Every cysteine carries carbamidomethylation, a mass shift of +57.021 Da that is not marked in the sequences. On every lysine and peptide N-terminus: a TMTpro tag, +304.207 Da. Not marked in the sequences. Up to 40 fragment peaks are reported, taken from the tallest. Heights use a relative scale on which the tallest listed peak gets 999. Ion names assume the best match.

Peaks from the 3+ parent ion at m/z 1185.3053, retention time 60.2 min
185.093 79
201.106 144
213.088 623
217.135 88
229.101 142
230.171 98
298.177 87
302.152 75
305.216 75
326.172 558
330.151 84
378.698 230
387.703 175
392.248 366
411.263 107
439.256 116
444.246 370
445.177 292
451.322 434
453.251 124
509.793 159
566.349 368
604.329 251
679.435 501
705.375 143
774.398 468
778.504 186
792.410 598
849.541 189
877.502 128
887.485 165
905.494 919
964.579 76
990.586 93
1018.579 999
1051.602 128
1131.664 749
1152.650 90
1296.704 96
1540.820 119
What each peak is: {"451.322": "y1", "566.349": "y2", "679.435": "y3", "778.504": "y4", "849.541": "y5", "1051.602": "y7", "1152.650": "y8", "1296.704": "y10", "1540.820": "y12", "392.248": "b1", "604.329": "b3", "705.375": "b4", "792.410": "b5", "905.494": "b6", "1018.579": "b7", "1131.664": "b8", "774.398": "b5-18", "887.485": "b6-18", "877.502": "a6", "990.586": "a7", "185.093": "int(PD-28)", "201.106": "int(PM-28)", "213.088": "int(PD)", "229.101": "int(PM)", "302.152": "int(PFG)", "326.172": "int(LPD)", "330.151": "int(PMT)", "439.256": "int(LLPD)", "445.177": "int(PMTD)", "305.216": "cleaved tag"}
Candidate: SPDTSLLLPDLLPMTDPFGSTSDAVIDK (99%)
Chemical formula: C146[13C]14H259N31[15N]4O52S | Calculated mass: 3552.8770 Da | Explained intensity: 86% | Bond coverage: 16 of 27 | From protein: AP2-associated protein kinase 1 (Aak1, Q3UHJ0) | Protein positions: 795-822 | Stretches of unproven order: P2-D3, P9-D16, P17-F18, G19-S20, S22-D23

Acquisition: Sample from Mus musculus. Sample conditions: material: medial prefrontal cortex. Cleaved with trypsin. The experiment used Orbitrap Fusion Lumos as its mass spectrometer.